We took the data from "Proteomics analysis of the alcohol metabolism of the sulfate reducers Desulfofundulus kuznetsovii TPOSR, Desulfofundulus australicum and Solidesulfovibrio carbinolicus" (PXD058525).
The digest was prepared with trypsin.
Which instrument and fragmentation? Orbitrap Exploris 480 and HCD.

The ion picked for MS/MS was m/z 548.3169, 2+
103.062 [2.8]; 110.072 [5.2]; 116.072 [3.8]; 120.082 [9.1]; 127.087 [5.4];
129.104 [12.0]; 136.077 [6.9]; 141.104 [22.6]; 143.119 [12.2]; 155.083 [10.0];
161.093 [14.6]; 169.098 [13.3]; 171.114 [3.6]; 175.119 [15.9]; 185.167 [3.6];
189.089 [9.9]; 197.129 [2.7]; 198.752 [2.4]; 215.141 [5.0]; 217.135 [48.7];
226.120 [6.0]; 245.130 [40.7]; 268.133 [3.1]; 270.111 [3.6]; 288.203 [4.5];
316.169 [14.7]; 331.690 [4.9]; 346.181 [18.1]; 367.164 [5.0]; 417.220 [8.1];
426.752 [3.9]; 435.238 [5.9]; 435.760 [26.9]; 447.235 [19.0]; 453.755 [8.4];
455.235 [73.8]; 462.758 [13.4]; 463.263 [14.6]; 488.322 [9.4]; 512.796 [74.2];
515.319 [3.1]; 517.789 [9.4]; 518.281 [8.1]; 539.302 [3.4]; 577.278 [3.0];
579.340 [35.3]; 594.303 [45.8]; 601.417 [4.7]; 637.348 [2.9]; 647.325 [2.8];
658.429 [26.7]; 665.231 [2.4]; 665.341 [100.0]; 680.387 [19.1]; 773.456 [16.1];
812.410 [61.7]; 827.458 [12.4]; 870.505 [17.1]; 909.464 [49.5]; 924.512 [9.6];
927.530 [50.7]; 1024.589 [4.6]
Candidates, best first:
* APGPDGLTVLR | 0.99
PTMs: none; Precursor error: +9.9 ppm; Matched intensity: 28%; Cleavages seen: 8 of 10; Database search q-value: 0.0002; Source protein: Aminodeoxyfutalosine synthase (mqnE, A0A4V0YR60); Protein positions: 267-277; Stretches of unproven order: G6-L7, T8-V9
Peak assignments: 141.10 (a2); 169.10 (b2); 175.12 (y1); 226.12 (b3); 270.11 (int. GPD); 288.20 (y2); 367.16 (int. PGPD); 426.75 (y8-H2O++); 435.76 (y8++); 488.32 (y4); 512.80 (y10++); 658.43 (y6); 773.46 (y7); 870.51 (y8); 927.53 (y9); 1024.59 (y10)
Looks chimeric with: TSPFAFTGNR [z=2] - 189.09 (b2); 447.24 (y4); 594.30 (y5); 665.34 (y6); 812.41 (y7); 909.46 (y8)